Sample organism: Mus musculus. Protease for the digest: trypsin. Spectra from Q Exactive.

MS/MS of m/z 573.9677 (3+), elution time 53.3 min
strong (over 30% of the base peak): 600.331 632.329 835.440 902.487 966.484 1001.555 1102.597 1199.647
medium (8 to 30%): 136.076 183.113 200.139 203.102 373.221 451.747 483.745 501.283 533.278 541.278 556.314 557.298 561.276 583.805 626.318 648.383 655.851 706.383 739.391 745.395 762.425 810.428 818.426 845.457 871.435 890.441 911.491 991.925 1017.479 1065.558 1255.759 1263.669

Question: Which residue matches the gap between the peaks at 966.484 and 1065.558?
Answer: It works out to 99.074, which fits valine (V) (residue mass 99.068).

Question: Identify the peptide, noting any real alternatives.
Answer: QVTQPTVGM(ox)NFKTPR
Conf.: 99%
Not ruled out: none found

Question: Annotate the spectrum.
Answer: 200.139 = a2, 373.221 = y3, 451.747 = y8-CH4SO++, 483.745 = y8++, 501.283 = y9-CH4SO++, 533.278 = y9++, 583.805 = y10++, 600.331 = y11-CH4SO++, 632.329 = y11++, 648.383 = y5, 745.395 = y6-NH3, 762.425 = y6, 902.487 = y8-CH4SO, 966.484 = y8, 1001.555 = y9-CH4SO, 1065.558 = y9, 1102.597 = y10-CH4SO, 1199.647 = y11-CH4SO, 1263.669 = y11

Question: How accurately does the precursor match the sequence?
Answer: m/z calculated: 573.9664. Resulting error: +2.3 ppm.

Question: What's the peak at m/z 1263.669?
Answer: The peak at m/z 1263.669 is assigned to y11, which represents the last 11 residues (PTVGMNFKTPR), charge 1+.

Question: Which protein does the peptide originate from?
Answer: Small ribosomal subunit protein eS17 (Rps17, P63276), residues 118 to 132.

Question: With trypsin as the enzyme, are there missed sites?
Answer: The count is 1, after K12.